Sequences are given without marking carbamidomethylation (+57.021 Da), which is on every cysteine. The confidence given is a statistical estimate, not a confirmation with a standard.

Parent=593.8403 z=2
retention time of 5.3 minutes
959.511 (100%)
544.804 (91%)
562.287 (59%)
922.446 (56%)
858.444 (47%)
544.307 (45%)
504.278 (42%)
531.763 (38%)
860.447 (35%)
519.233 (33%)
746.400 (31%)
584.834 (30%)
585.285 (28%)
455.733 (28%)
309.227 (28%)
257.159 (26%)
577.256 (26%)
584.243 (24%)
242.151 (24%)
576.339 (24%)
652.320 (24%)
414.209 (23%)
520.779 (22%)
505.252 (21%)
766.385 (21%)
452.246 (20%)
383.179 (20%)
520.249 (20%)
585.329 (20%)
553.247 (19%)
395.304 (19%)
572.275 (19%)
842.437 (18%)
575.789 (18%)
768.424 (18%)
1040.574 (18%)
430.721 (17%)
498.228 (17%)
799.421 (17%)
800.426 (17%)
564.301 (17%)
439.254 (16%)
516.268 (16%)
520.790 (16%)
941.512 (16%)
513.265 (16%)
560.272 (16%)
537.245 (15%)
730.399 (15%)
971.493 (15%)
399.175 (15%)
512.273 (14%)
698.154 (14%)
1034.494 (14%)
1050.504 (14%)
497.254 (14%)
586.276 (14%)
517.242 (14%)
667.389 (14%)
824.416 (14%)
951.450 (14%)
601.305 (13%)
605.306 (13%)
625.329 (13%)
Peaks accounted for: 746.400 is y6 | 860.447 is y7 | 430.721 is y7^2 | 959.511 is y8 | 544.307 is y9^2 | 799.421 is b7 | 1040.574 is b9 | 520.790 is b9^2 | 257.159 is y2-H2O | 842.437 is y7-H2O | 941.512 is y8-H2O | 309.227 is b3-H2O | 667.389 is b6-NH3 | 512.273 is b9-NH3^2 | 584.834 is precursor-H2O^2 | 585.329 is precursor-NH3^2 | 800.426 is b7 M+1
Candidate: VKVNKDDIQK [high, 99%]
Modifications: none | Formula: C51H91N15O17 | Theoretical neutral mass: 1185.6717 Da | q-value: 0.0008 | Source protein: Myosin-9 (MYH9, P35579) | Residues: 65-74 | Organism: Homo sapiens | Observed mass: 1185.666 Da | Residues the ladder does not order: K5-D7, I8-Q9

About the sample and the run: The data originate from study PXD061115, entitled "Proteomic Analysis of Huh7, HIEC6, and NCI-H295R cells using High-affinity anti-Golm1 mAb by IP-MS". Sample organism: Homo sapiens. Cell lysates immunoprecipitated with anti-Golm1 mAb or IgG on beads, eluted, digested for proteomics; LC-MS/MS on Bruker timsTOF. The proteins were cleaved with trypsin. The data come from Bruker Daltonics timsTOF series.